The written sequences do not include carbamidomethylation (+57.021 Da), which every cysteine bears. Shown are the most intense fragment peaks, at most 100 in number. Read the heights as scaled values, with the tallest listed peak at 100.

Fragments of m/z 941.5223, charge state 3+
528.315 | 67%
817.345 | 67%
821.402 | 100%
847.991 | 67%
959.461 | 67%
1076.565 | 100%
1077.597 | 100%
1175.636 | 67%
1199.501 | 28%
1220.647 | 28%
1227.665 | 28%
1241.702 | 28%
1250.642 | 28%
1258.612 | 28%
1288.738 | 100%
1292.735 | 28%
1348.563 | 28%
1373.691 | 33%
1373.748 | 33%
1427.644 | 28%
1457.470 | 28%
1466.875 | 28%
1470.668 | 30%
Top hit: EIVEAATVVDTPPLVIVGVVGYVETPR
Estimated confidence: low, 60%
Ion assignments: {"821.40": "y7", "1076.57": "y10", "1175.64": "y11", "1288.74": "y12", "847.99": "y16²⁺"}

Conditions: Peptides were produced with trypsin as the protease. Note that the instrument was TripleTOF 6600+.